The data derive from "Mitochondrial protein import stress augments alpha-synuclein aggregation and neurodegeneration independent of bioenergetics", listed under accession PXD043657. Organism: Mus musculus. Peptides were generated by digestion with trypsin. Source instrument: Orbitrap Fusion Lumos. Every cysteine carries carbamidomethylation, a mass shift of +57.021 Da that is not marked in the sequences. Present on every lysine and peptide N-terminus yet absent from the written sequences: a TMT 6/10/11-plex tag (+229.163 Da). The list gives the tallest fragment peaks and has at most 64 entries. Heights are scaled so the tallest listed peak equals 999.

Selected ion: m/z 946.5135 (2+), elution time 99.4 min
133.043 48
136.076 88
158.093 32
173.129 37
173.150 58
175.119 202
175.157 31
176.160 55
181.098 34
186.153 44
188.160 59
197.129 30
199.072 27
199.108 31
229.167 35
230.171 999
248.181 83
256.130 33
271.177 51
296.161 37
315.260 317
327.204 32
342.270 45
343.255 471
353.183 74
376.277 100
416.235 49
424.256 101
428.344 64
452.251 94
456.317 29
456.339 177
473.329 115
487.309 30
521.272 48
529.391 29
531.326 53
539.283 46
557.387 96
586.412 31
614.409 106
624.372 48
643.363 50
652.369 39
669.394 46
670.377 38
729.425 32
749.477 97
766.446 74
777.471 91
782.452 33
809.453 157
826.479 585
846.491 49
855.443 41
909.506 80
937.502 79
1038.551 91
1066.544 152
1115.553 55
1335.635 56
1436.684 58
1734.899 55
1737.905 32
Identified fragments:
175.119 y1
531.326 y5
729.425 y7
826.479 y8
1115.553 y10
1335.635 y12
1436.684 y13
343.255 b1
456.339 b2
557.387 b3
614.409 b4
777.471 b5
937.502 b6
1066.544 b7
158.093 y1-NH3
271.177 y2-NH3
809.453 y8-NH3
315.260 a1
428.344 a2
529.391 a3
586.412 a4
749.477 a5
909.506 a6
1038.551 a7
181.098 int PT-H2O
199.108 int PT
256.130 int PTG
296.161 int PPT
353.183 int PPTG
452.251 int PPTGV
539.283 int PPTGVS
133.043 immonium C(cam)
136.076 immonium Y
230.171 cleaved tag
Putative peptide: LLTGYCEPPTGVSLR (0.99)
Modified residues: only the fixed ones
Chemical formula: C81[13C]4H139N20[15N]O25S
Calculated mass: 1891.0076 Da
Precursor error: +2.5 ppm
Explained intensity: 75%
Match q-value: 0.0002
Protein's organism: Mus musculus
Observed mass: 1891.012 Da
Termini: one end was not made by the enzyme
Order not fixed by the main ion series: P9-T10, G11-L14